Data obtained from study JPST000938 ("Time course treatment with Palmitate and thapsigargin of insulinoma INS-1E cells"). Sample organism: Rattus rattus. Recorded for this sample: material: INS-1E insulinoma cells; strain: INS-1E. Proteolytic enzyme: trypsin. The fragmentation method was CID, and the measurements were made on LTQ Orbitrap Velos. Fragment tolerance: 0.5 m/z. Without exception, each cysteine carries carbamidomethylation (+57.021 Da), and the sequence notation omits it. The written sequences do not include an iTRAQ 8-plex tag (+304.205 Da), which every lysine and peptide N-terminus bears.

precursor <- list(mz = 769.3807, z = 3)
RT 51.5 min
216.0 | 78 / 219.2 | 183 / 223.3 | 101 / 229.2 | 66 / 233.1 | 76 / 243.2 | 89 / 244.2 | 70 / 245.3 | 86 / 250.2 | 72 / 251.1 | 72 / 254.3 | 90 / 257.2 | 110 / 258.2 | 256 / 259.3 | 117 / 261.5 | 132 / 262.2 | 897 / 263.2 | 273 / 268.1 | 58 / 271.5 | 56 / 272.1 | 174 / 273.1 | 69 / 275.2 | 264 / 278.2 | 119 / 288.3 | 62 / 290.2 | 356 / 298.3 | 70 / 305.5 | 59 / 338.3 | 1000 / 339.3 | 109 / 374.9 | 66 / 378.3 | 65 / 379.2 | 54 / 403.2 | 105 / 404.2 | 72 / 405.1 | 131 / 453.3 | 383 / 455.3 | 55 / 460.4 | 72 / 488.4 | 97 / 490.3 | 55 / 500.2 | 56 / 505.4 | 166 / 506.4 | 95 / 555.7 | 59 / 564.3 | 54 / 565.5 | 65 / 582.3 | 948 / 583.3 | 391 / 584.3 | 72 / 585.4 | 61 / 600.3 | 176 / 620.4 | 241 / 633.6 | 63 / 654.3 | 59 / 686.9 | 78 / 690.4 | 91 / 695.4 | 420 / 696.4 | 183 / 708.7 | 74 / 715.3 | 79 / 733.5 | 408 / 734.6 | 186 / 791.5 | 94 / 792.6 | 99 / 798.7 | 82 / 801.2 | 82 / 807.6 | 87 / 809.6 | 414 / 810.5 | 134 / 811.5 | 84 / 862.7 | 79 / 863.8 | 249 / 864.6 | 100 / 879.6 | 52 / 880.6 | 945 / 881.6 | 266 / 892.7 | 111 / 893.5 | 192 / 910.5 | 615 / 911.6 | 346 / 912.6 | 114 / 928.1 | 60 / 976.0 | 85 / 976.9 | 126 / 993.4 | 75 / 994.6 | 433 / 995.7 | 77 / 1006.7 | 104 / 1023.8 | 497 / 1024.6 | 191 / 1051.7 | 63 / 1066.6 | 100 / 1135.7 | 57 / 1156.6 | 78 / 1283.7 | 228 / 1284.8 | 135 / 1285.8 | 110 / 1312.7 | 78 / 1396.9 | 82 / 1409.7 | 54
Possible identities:
1) SLDLFNCEITNLEDYR (confidence 99%)
PTMs: only the fixed ones | Molecular formula: C93[13C]7H156N25[15N]O34S | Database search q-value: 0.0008 | Protein: Acidic leucine-rich nuclear phosphoprotein 32 family member E (Anp32e, Q5XIE0) | Precursor neutral mass: 2305.120 Da
Peak identities: 338.3 (y2); 582.3 (y4); 880.6 (b5); 910.5 (y7); 1023.8 (y8); 994.6 (b6); 695.4 (y5); 809.6 (y6); 733.5 (b4); 583.3 (y4 isotope); 453.3 (y3); 911.6 (y7 isotope); 881.6 (b5 isotope); 620.4 (b3); 1283.7 (b8); 1024.6 (y8 isotope); 734.6 (b4 isotope); 696.4 (y5 isotope); 505.4 (b2); 1284.8 (b8 isotope); 810.5 (y6 isotope); 1066.6 (b15 2+); 791.5 (y6-H2O); 1396.9 (b9); 1312.7 (y10); 995.7 (b6 isotope); 633.6 (b8-H2O 2+); 1409.7 (y11-NH3); 564.3 (y4-H2O)